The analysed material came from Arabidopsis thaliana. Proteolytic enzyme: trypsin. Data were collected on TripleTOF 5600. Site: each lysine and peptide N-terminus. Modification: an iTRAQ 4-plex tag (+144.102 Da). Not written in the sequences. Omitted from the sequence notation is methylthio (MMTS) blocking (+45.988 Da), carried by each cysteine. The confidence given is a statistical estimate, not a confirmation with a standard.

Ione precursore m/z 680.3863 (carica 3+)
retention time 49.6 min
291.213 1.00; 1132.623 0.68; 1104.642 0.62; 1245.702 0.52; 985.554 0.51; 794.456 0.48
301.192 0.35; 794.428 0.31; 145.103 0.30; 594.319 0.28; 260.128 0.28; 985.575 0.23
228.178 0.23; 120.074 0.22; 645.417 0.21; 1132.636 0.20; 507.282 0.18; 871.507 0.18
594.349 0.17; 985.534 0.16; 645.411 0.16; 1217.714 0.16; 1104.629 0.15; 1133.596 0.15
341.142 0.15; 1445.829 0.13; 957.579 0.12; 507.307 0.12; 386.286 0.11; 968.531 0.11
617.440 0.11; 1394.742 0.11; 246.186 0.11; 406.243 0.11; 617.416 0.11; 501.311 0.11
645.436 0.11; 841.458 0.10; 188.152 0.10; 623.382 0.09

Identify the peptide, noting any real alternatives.
DLKPENFLLSSTDK
Assignment confidence: firm, 99%

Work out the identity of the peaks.
291.21	y(1)
341.14	internal PEN
386.29	internal LK
406.24	y(2)
507.28	y(3)
594.32	y(4)
617.42	a(3)
645.42	b(3)
794.43	y(6)
871.51	b(5)
968.53	b(6)-NH3
985.55	b(6)
1104.63	a(7)
1132.62	b(7)
1217.71	a(8)
1245.70	b(8)
1394.74	y(11)
1445.83	b(10)